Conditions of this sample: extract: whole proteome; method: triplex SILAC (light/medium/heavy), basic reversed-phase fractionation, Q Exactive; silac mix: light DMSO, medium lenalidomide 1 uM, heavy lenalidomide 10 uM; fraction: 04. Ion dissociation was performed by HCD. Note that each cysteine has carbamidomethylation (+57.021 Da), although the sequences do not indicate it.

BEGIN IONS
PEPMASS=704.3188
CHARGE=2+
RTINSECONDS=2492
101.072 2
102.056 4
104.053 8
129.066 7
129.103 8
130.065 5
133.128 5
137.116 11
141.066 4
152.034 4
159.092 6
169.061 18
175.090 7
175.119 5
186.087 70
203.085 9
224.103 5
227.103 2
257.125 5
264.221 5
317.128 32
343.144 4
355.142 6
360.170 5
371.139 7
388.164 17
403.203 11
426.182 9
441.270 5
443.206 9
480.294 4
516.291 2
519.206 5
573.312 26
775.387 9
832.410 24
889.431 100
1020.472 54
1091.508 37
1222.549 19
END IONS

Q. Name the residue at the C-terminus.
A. R, arginine.

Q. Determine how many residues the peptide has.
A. It has 14 residues.

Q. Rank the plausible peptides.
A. GQMAMGGAMGINNR - 99%

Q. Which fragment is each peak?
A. 101.072 (imm. Q) | 104.053 (imm. M) | 129.066 (int. GA) | 169.061 (b2-17) | 175.090 (int. MA-28) | 175.119 (y1) | 186.087 (b2) | 203.085 (int. MA) | 317.128 (b3) | 360.170 (a4) | 371.139 (b4-17) | 388.164 (b4) | 403.203 (y3) | 516.291 (y4) | 519.206 (b5) | 573.312 (y5) | 775.387 (y7) | 832.410 (y8) | 889.431 (y9) | 1020.472 (y10) | 1091.508 (y11) | 1222.549 (y12)

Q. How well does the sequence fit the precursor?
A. Using the theoretical m/z of 704.3181, one obtains an error of +0.9 ppm.

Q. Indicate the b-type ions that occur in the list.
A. b2, b3, b4 and b5.

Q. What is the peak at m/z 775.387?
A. The peak at m/z 775.387 belongs to y7, i.e. the last 7 residues (AMGINNR), charge 1+.

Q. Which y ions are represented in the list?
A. y1, y3, y4, y5, y7, y8, y9, y10, y11 and y12.